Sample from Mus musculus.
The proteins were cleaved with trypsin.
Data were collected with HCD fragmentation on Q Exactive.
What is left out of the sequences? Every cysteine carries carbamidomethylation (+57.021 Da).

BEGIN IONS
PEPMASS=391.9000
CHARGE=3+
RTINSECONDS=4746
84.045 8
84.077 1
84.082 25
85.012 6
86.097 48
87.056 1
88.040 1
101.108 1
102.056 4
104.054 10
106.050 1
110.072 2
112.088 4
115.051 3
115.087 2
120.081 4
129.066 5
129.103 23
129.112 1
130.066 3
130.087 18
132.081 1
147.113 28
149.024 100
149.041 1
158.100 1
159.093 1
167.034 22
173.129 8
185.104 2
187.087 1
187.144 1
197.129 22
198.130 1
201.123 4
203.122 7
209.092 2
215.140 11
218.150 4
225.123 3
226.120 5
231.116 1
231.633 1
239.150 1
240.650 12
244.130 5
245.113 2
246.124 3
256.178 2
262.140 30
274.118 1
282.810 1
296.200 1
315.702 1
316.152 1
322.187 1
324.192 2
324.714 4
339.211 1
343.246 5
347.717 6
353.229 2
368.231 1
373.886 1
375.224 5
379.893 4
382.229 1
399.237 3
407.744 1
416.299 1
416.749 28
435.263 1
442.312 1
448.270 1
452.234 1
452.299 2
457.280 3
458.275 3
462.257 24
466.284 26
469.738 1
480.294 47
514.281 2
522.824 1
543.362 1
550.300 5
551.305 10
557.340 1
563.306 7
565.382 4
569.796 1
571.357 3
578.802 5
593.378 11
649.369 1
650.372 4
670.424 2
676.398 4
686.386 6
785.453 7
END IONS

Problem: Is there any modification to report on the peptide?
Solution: No modification to report.

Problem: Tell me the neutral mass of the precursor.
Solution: 1172.678 Da [(m/z − 1.00728) × 3].

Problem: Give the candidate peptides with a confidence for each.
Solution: EIVRLTSIDK
Assignment confidence: near certain

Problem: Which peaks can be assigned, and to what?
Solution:
| m/z | ion |
|---|---|
| 84.045 | imm. E-H2O |
| 84.082 | imm. K-NH3 |
| 86.097 | imm. L/I |
| 88.040 | imm. D |
| 101.108 | imm. K |
| 102.056 | a1+ |
| 112.088 | imm. R-NH3 |
| 129.103 | y1-H2O+ |
| 129.112 | imm. R |
| 130.087 | y1-NH3+ |
| 147.113 | y1+ |
| 173.129 | int SI-CO |
| 201.123 | int SI |
| 215.140 | a2+ |
| 225.123 | b2-H2O+ |
| 231.633 | y4++ |
| 240.650 | b4-H2O++ |
| 244.130 | y2-H2O+ |
| 245.113 | y2-NH3+ |
| 256.178 | int VR |
| 262.140 | y2+ |
| 316.152 | int SID |
| 324.192 | b3-H2O+ |
| 347.717 | b6-H2O++ |
| 375.224 | y3+ |
| 407.744 | y7-H2O++ |
| 416.749 | y7++ |
| 448.270 | b8-NH3++ |
| 457.280 | y8-H2O++ |
| 458.275 | int RLTS |
| 462.257 | y4+ |
| 466.284 | y8++ |
| 480.294 | b4-H2O+ |
| 522.824 | y9++ |
| 563.306 | y5+ |
| 593.378 | b5-H2O+ |

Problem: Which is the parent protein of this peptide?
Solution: Carbamoyl-phosphate synthase [ammonia], mitochondrial (Cps1, Q8C196), residues 866 to 875.